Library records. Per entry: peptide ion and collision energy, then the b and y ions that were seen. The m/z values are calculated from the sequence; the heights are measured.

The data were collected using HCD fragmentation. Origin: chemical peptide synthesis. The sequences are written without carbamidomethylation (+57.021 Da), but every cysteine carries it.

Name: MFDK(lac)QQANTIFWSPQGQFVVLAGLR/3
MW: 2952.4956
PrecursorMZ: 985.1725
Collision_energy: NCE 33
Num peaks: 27
175.119 127 y1+
279.116 31 b2+
288.203 35 y2+
345.224 107 y3+
394.143 49 b3+
416.262 112 y4+
529.346 164 y5+
568.756 87 b9++
594.259 59 b4+
628.414 179 y6+
642.875 266 y12++
686.391 36 y13++
722.318 73 b5+
727.482 187 y7+
850.376 73 b6+
874.551 238 y8+
921.413 114 b7+
976.454 32 b16++
1002.609 126 y9+
1059.631 470 y10+
1136.504 95 b9+
1187.690 126 y11+
1249.588 41 b10+
1284.742 999 y12+
1371.774 423 y13+
1557.854 155 y14+
1704.922 74 y15+

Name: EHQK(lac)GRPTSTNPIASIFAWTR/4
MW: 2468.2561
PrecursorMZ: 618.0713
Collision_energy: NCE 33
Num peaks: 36
175.119 53 y1+
198.087 3 b3++
267.109 105 b2+
276.167 27 y2+
298.145 3 b4++
340.679 9 y5++
395.167 31 b3+
397.221 5 y6++
404.707 6 b6++
436.881 4 b11+++
462.246 113 y3+
469.232 7 b12+++
476.256 30 y8++
503.757 17 b8++
506.927 4 b13+++
533.283 173 y4+
547.273 27 b9++
595.283 23 b4+
597.311 7 b16+++
597.797 69 b10++
654.818 999 b11++
680.352 493 y5+
703.345 82 b12++
759.887 51 b13++
793.436 66 y6+
795.405 46 b14++
808.406 23 b6+
838.921 37 b15++
880.468 225 y7+
905.459 20 b7+
951.505 539 y8+
968.997 4 b17++
1006.506 12 b8+
1064.589 10 y9+
1194.586 7 b10+
1308.629 37 b11+

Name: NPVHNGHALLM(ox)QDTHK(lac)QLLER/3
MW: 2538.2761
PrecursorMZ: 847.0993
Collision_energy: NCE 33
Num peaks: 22
175.119 999 y1+
212.103 681 b2+
304.162 246 y2+
311.171 817 b3+
417.246 182 y3+
448.230 351 b4+
498.285 348 y7++
530.330 255 y4+
548.809 491 y8++
658.388 413 y5+
670.352 255 y10++
858.504 581 y6+
892.472 149 y14++
941.455 136 b16++
961.002 181 y15++
989.512 683 y16++
995.563 420 y7+
1096.611 556 y8+
1211.638 294 y9+
1339.696 446 y10+
1486.732 188 y11+
1599.816 147 y12+

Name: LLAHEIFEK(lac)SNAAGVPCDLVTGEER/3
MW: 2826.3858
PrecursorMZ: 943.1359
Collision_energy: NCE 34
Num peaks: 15
175.119 999 y1+
304.162 219 y2+
490.226 232 y4+
564.314 300 b5+
591.273 397 y5+
677.398 392 b6+
690.342 273 y6+
713.372 427 b12++
803.426 485 y7+
824.466 350 b7+
918.453 270 y8+
953.509 343 b8+
1153.625 368 b9+
1240.657 143 b10+
1331.626 135 y12+

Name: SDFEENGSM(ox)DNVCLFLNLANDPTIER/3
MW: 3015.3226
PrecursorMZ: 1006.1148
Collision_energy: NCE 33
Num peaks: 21
175.119 147 y1+
203.066 38 b2+
304.162 72 y2+
308.177 20 y5++
350.135 54 b3+
417.246 41 y3+
479.177 81 b4+
608.220 45 b5+
615.346 999 y5+
722.263 40 b6+
730.373 86 y6+
844.416 302 y7+
915.453 491 y8+
944.983 221 y16++
1028.537 168 y9+
1142.580 355 y10+
1242.422 29 b11+
1255.664 162 y11+
1341.490 71 b12+
1402.733 107 y12+
1515.817 26 y13+

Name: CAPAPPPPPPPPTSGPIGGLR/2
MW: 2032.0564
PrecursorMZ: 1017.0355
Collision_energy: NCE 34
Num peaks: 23
175.119 142 y1+
232.075 123 b2+
329.128 155 b3+
400.165 55 b4+
477.772 48 y10++
497.218 45 b5+
526.298 310 y11++
574.825 571 y12++
594.270 28 b6+
623.351 999 y13++
671.878 656 y14++
691.323 33 b7+
720.404 929 y15++
768.930 265 y16++
817.457 276 y17++
954.537 95 y10+
1051.589 176 y11+
1148.642 283 y12+
1245.695 401 y13+
1342.748 309 y14+
1439.801 406 y15+
1536.853 360 y16+
1633.906 220 y17+

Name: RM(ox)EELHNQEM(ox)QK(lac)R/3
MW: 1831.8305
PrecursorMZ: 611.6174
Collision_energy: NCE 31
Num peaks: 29
175.119 997 y1+
252.150 33 y3++
281.618 25 b4++
375.235 178 y2+
406.690 999 b6++
433.186 115 b3+
454.219 76 y6++
463.711 861 b7++
503.294 250 y3+
511.240 571 y7++
527.740 290 b8++
562.229 878 b4+
579.770 302 y8++
592.262 404 b9++
636.312 340 y9++
650.329 368 y4+
665.779 22 b10++
675.313 931 b5+
700.833 14 y10++
729.809 74 b11++
765.354 31 y11++
779.372 639 y5+
812.372 373 b6+
838.872 40 y12++
907.430 514 y6+
926.415 21 b7+
1021.473 778 y7+
1054.474 10 b8+
1158.532 18 y8+

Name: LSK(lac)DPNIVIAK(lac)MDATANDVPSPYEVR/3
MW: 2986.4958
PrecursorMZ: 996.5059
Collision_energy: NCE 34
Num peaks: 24
175.119 226 y1+
201.123 59 b2+
274.187 155 y2+
401.239 30 b3+
403.230 41 y3+
424.219 53 y7++
516.266 116 b4+
663.346 136 y5+
727.362 65 b6+
750.378 60 y6+
785.413 29 b13++
840.446 156 b7+
847.431 999 y7+
939.515 106 b8+
946.499 225 y8+
1052.599 48 b9+
1061.526 86 y9+
1123.636 55 b10+
1175.569 226 y10+
1246.606 112 y11+
1347.654 91 y12+
1418.691 47 y13+
1533.718 37 y14+
1664.758 36 y15+

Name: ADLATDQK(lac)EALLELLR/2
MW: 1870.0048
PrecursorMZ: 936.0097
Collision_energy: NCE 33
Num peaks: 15
175.119 999 y1+
187.071 91 b2+
288.203 337 y2+
300.155 495 b3+
371.193 130 b4+
401.287 131 y3+
530.330 285 y4+
643.414 123 y5+
756.498 121 y6+
827.535 361 y7+
956.578 429 y8+
1156.694 335 y9+
1284.752 198 y10+
1399.779 320 y11+
1500.827 392 y12+

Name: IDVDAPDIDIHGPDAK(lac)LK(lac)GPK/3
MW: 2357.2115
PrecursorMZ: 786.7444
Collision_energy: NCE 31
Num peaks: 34
147.113 206 y1+
229.118 999 b2+
244.166 206 y2+
251.155 111 y4++
301.187 246 y3+
328.187 143 b3+
443.214 248 b4+
501.303 154 y4+
514.251 70 b5+
614.387 60 y5+
646.354 239 y11++
702.896 68 y12++
726.330 120 b7+
760.409 133 y13++
814.503 11 y6+
816.951 142 y14++
839.415 38 b8+
874.465 164 y15++
885.540 122 y7+
922.991 896 y16++
954.441 18 b9+
958.510 465 y17++
1016.023 470 y18++
1058.034 19 b19++
1065.557 175 y19++
1097.620 195 y9+
1123.071 164 y20++
1154.642 551 y10+
1291.700 290 y11+
1404.785 46 y12+
1519.812 22 y13+
1747.922 18 y15+
1844.975 4 y16+
1916.012 14 y17+

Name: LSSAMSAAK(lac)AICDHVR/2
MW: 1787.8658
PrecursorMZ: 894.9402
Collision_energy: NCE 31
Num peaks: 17
175.119 999 y1+
201.123 224 b2+
274.187 250 y2+
288.155 96 b3+
359.193 308 b4+
411.246 714 y3+
490.233 63 b5+
577.265 197 b6+
606.811 35 y10++
648.302 114 b7+
689.821 237 b13++
715.848 49 y12++
719.339 71 b8+
794.882 87 y14++
807.884 86 b15++
1299.647 26 y11+
1588.757 157 y14+

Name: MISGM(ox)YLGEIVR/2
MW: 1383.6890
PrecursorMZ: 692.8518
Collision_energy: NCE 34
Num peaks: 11
175.119 757 y1+
245.132 242 b2+
274.187 999 y2+
332.164 77 b3+
387.271 107 y3+
536.221 58 b5+
573.336 677 y5+
686.420 438 y6+
849.483 617 y7+
1053.540 160 y9+
1140.572 712 y10+